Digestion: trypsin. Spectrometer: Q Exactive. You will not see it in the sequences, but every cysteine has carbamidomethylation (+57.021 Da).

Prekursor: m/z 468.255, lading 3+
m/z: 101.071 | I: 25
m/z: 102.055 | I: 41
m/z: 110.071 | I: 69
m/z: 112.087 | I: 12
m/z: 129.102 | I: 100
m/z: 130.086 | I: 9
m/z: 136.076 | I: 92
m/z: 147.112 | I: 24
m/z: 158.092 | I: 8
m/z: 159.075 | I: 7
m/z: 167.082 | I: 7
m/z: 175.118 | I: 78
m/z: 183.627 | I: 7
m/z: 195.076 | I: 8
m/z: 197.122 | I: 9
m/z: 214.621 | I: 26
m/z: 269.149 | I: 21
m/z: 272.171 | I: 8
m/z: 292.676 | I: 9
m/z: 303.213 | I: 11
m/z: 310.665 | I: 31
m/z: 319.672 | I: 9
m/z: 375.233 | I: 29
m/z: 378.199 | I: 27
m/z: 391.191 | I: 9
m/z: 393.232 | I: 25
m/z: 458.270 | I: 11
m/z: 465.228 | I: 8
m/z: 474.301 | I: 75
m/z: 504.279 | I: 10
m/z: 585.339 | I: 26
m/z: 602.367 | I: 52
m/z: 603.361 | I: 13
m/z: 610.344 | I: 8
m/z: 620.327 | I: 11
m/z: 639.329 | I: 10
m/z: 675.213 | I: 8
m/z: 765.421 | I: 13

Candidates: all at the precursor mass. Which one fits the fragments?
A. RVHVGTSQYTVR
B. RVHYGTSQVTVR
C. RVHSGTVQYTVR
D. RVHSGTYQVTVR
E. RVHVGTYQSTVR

The answer is D. Per candidate, the matched b and y ions number 4 for A, 7 for B, 7 for C, 10 for D and 4 for E.

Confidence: near certain, 99%
Labelled peaks:
175.118: y(1)+
375.233: y(3)+
474.301: y(4)+
602.367: y(5)+
765.421: y(6)+
393.232: b(3)+
197.122: b(3)++
269.149: b(5)++
319.672: b(6)++
465.228: b(8)++
158.092: y(1)-NH3+
585.339: y(5)-NH3+
292.676: y(5)-H2O++
620.327: b(6)-H2O+
310.665: b(6)-H2O++
159.075: internal GT
101.071: imm(Q)
110.071: imm(H)
112.087: imm(R-NH3)
136.076: imm(Y)